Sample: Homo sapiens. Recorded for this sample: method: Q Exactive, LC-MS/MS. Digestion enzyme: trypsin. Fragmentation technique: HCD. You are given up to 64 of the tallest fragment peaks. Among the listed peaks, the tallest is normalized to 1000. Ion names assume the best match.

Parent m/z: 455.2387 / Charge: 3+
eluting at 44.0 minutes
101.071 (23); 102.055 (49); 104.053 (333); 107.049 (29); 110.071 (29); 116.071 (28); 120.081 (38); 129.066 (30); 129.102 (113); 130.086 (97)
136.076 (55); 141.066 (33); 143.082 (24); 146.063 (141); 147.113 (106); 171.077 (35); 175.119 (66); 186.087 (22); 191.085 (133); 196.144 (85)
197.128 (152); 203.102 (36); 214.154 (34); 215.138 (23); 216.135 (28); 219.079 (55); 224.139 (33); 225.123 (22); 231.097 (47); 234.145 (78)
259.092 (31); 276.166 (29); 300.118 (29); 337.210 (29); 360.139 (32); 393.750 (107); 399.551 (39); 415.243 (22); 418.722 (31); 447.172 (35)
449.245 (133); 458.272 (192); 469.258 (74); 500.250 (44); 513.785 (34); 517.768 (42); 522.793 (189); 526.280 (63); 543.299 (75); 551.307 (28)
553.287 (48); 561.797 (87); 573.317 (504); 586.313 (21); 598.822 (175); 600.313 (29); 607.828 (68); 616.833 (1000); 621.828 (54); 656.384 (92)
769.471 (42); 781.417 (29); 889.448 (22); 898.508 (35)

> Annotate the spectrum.
175.12: y1+ +R
276.17: y2+ +T
337.21: y5++ +IQR
393.75: y6++ +I
458.27: y7++ +E
522.79: y8++ +E
573.32: y9++ +T
616.83: y10++ +S
219.08: b2+ +MS
415.24: y3-NH3+
543.30: y4-NH3+
656.38: y5-NH3+
769.47: y6-NH3+
898.51: y7-NH3+
513.79: y8-H2O++
607.83: y10-H2O++
191.09: a2+
203.10: TE-CO internal
231.10: TE internal
259.09: EE internal
360.14: TEE internal
447.17: STEE internal
101.07: imm(Q)
102.06: imm(E)
104.05: imm(M)

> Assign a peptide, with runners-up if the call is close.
{"MSTEEIIQRTR": "99%"}

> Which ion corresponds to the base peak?
Ion y10++ is the peak at m/z 616.833: the last 10 residues (STEEIIQRTR), charge 2+.